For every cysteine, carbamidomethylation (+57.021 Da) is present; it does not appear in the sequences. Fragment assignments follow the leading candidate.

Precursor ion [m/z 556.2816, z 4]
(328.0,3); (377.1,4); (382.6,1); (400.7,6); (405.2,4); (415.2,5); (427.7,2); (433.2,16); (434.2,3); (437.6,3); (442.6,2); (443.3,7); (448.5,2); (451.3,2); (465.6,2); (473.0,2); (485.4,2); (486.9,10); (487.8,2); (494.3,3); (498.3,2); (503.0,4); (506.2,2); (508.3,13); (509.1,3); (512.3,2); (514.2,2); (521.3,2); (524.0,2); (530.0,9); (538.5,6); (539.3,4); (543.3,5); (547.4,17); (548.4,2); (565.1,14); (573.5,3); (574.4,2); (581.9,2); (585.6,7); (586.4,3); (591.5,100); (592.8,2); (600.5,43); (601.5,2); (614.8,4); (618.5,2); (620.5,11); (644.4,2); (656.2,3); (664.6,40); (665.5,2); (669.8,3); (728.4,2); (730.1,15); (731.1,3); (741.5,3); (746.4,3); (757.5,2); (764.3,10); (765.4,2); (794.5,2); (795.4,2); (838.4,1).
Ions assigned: b4-18 433.2 | b4-18 M+1 434.2 | y13^3+ 486.9 | y9^2+ 508.3 | y14^3+ or b5-18 530.0 | y10^2+ 565.1 | y16^3+ or y11-18^2+ 591.5 | y11^2+ 600.5 | y17^3+ 620.5 | y12^2+ 664.6 | y13^2+ 730.1 | b7 764.3 | b7 M+1 765.4 | y14^2+ 794.5
Best match: ESFSPSEMQAIAQELASLRK
Match probability: 99%
Modifications: none | Calculated mass: 2221.1049 Da | Error: -3.4 ppm | Bonds covered: 7 of 19 | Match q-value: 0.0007 | Protein match: UPF0435 protein YfkK (yfkK, O35019) | Precursor neutral mass: 2221.097 Da

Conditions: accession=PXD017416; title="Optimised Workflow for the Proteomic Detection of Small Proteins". The material is from Bacillus subtilis subsp. subtilis str. 168. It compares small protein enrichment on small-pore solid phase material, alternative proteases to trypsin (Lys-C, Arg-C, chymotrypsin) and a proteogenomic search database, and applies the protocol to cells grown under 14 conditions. Sample details: strain: 168 trp+; material: cells (intracellular proteins); extract: Lys-C digest; method: LTQ Orbitrap Elite, CID. Digestion: trypsin. Fragmentation | CID. Fragment tolerance: 0.5 m/z.